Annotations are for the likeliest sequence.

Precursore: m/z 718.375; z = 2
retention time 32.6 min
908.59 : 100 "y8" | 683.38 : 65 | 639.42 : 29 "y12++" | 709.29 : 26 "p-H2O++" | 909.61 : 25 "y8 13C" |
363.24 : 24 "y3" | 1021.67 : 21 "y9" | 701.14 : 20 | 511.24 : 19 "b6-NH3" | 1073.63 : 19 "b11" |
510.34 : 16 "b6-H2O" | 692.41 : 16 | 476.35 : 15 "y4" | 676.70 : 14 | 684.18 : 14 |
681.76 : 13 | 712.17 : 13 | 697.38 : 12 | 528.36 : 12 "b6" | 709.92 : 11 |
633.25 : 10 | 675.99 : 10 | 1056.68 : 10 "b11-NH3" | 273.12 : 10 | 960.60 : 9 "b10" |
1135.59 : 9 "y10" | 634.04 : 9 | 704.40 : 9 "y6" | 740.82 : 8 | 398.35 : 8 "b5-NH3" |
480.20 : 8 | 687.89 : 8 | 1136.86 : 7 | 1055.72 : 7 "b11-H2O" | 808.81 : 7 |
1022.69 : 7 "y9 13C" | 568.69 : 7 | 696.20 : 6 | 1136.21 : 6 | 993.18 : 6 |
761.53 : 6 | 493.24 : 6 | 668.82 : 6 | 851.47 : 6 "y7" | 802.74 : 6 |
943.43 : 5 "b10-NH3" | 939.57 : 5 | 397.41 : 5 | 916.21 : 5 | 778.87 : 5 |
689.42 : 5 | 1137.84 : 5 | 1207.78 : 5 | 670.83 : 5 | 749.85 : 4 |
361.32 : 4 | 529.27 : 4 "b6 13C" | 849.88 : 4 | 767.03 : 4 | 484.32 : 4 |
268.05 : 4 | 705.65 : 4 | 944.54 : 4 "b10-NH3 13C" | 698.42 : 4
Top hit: GTAANLGFDLLSEK - 99%
Modified residues: none
Molecular formula: C63H102N16O22
Monoisotopic mass: 1434.7355 Da
Intensity explained: 50%
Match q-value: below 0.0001

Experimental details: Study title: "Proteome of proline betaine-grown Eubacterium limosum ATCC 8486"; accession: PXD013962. Material from Eubacterium limosum was analysed. The sample: strain: ATCC 8486; material: cells; medium: defined medium with 50 mM proline betaine; treatment: growth substrate proline betaine. Peptides were generated by digestion with trypsin. Which instrument? Orbitrap Fusion. MS2 resolution: low (0.5 m/z tolerance).